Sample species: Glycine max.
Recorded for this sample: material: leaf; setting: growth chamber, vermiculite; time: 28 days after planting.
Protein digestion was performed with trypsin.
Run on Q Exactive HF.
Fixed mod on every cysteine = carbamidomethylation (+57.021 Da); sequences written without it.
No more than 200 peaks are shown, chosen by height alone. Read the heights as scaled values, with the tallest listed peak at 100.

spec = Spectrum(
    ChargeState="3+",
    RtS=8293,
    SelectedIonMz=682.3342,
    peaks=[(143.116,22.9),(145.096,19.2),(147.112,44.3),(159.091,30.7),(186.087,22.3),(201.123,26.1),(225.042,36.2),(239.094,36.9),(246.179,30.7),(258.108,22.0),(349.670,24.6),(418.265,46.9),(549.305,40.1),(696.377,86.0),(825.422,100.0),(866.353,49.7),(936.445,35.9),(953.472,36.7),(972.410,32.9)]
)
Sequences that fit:
- ATGQEYSELLQEFMTAVK (0.90)
Mods: none
Elemental formula: C90H141N21O31S
Bonds covered: 8 of 17
Protein's organism: Glycine max
Order not shown by the fragments: A1-E8, T15-A16
Peak labels: y7 (825.422), y6 (696.377), b8 (866.353), y4 (418.265), y1 (147.112), y5 (549.305), y8 (953.472), y8-NH3 (936.445), y2 (246.179), y4-NH3++ (201.123), internal GQ (186.087), internal QE (258.108), a2 (145.096)